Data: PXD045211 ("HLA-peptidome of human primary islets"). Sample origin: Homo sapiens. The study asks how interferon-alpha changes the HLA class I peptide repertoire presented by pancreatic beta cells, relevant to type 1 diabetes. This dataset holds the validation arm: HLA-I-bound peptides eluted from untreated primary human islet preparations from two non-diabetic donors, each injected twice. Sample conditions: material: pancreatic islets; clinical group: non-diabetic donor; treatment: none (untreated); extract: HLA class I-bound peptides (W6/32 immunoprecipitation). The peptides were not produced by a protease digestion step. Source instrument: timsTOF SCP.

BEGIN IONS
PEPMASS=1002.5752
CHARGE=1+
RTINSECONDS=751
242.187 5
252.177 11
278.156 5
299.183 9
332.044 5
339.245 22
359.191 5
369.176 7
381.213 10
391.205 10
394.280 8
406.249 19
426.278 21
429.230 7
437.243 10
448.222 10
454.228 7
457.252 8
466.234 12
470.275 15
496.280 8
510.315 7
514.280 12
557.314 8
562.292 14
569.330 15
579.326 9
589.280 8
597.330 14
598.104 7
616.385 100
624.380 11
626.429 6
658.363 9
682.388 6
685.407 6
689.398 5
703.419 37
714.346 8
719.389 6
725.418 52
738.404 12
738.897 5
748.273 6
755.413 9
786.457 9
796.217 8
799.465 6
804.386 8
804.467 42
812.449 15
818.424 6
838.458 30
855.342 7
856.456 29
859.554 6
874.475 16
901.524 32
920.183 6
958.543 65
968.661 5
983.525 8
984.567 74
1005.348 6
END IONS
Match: TPTSPLKMK (99%)
PTMs: none
Calculated mass: 1001.5580 Da
Precursor mass error: +9.9 ppm
Matched intensity: 60%
Cleavages seen: 7 of 8
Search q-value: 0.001
Source protein: SWI/SNF-related matrix-associated actin-dependent regulator of chromatin subfamily A member 5 (SMARCA5, O60264)
Position in protein: 113-121
Organism: Homo sapiens
Order taken from the database: P5-L6
Fragment ions: 242.187 internal LK, 278.156 y2, 339.245 internal PLK, 369.176 b4-H2O, 406.249 y3, 426.278 internal SPLK, 466.234 b5-H2O, 470.275 internal PLKM, 496.280 internal PTSPL, 569.330 a6, 579.326 b6-H2O, 597.330 b6, 616.385 y5, 624.380 internal PTSPLK, 685.407 y6-H2O, 703.419 y6, 725.418 b7, 786.457 y7-H2O, 804.467 y7, 838.458 b8-H2O, 856.456 b8, 901.524 y8, 984.567 parent-H2O